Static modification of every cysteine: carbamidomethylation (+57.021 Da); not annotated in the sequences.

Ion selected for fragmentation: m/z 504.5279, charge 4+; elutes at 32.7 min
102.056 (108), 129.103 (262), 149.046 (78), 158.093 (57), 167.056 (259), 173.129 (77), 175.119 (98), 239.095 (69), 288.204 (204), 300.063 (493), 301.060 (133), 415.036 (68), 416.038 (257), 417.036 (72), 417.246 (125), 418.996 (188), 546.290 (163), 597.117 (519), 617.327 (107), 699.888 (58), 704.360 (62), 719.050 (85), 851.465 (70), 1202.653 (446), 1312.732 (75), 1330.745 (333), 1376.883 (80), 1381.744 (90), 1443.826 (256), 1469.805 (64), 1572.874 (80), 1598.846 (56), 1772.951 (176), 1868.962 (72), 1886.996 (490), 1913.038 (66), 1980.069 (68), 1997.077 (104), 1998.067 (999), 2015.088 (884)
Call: KNAEELKARISASAEELR - 0.99
Mods: none | Molecular formula: C84H147N27O30 | Theoretical neutral mass: 2014.0807 Da | Precursor error: +0.9 ppm | Backbone bonds with an ion: 13 of 17 | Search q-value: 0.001 | Taxon: Homo sapiens | Neutral mass: 2014.082 Da | Residues whose order the peaks leave open: A8-A12
Marked peaks: E immonium = 102.056; y1-NH3 = 158.093; y1 = 175.119; y2 = 288.204; y3 = 417.246; y4 = 546.290; y5 = 617.327; b13(2+) = 699.888; y6 = 704.360; y15(2+) = 851.465; y11 = 1202.653; y12-H2O = 1312.732; y12 = 1330.745; b13-NH3 = 1381.744; y13 = 1443.826; b14 = 1469.805; y14 = 1572.874; b15 = 1598.846; y16 = 1772.951; y17 = 1886.996; precursor = 2015.088

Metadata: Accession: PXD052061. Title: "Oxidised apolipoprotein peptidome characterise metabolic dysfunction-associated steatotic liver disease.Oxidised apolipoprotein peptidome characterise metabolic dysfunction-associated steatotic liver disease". Source organism: Homo sapiens. Recorded for this sample: material: serum. Proteolytic digestion was not part of the sample preparation. The experiment used Q Exactive as its mass spectrometer.